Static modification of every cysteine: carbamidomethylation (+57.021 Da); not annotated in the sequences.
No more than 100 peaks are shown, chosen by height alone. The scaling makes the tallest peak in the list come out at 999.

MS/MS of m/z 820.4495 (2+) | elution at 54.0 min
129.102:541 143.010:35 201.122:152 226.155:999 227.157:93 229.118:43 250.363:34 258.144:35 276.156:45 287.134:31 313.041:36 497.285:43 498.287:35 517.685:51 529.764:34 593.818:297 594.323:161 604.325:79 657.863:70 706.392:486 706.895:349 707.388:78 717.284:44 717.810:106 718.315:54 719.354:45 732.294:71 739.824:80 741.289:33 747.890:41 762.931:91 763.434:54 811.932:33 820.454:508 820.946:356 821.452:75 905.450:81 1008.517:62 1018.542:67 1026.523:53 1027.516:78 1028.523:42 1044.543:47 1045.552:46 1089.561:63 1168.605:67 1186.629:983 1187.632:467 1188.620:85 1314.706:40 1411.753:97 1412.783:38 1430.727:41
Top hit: DIPKPALSVDEAKEK
Confidence in the match: near certain
PTMs: none
Explained intensity: 71%
Source protein: Spore membrane component (BATR1942_09340, A0ABM5LYI6)
Species: Bacillus atrophaeus
Order taken from the database: S8-V9, E11-K13, E14-K15
Fragment ions:
- y1-H2O, 129.10
- a2, 201.12
- PK internal, 226.16
- PK internal 13C, 227.16
- b2, 229.12
- y2-H2O, 258.14
- y2, 276.16
- y11 2+, 593.82
- y11 2+ 13C, 594.32
- y5, 604.33
- y12 2+, 657.86
- y13 2+, 706.39
- y13 2+ 13C, 706.90
- y6, 719.35
- y14 2+, 762.93
- y14 2+ 13C, 763.43
- p-NH3 2+, 811.93
- y8, 905.45
- y9, 1018.54
- y10, 1089.56
- y11-H2O, 1168.61
- y11, 1186.63
- y11 13C, 1187.63
- y12, 1314.71
- y13, 1411.75

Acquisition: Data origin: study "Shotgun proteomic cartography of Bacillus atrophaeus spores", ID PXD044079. Organism of origin: Bacillus atrophaeus ATCC 9372. The sample: strain: ATCC 9372; material: spores; extract: SDS-PAGE single band, trypsin digest. The protease here was trypsin. Measured on Q Exactive HF.